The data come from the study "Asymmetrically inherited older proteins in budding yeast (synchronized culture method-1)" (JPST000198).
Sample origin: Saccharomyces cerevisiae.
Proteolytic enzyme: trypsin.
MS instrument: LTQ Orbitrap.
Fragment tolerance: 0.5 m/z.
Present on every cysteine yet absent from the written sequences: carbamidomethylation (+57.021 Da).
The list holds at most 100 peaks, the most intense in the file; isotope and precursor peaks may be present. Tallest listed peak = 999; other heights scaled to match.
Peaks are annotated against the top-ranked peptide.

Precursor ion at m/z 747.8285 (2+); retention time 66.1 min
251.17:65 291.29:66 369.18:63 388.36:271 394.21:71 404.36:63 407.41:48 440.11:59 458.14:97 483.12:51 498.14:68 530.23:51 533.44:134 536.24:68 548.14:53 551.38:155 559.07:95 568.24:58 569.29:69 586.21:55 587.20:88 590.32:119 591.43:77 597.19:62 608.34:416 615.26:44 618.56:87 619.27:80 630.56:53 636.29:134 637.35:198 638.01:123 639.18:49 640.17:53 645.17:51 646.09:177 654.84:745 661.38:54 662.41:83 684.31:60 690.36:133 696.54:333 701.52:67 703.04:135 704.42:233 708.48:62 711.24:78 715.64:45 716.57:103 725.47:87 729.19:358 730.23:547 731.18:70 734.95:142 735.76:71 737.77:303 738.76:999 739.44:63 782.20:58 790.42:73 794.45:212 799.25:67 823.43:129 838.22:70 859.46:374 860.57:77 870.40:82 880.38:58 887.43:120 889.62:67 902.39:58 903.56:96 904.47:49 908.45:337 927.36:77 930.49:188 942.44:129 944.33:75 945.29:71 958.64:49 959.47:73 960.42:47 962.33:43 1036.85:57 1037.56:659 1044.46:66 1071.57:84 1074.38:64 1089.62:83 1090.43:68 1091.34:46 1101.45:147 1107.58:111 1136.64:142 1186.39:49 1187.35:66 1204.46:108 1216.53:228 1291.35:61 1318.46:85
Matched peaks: 388.36 = y4; 551.38 = y5; 608.34 = y6; 794.45 = y7; 908.45 = y8; 1037.56 = y9; 1136.64 = y10; 654.84 = y12^2+; 690.36 = y13^2+; 458.14 = b5; 587.20 = b6; 887.43 = b8; 1107.58 = b10; 533.44 = y5-H2O; 590.32 = y6-H2O; 569.29 = b6-H2O; 684.31 = b7-NH3; 870.40 = b8-NH3; 927.36 = b9-NH3; 859.46 = a8; 738.76 = precursor-H2O^2+
Proposed peptide: DAN(deam)GVENWGYGPSK
Chance of being right: 0.98
Modifications: deamidation on N3
Formula: C65H91N17O24
Calculated mass: 1493.6423 Da
Share of listed intensity explained: 41%
Bond coverage: 9 of 13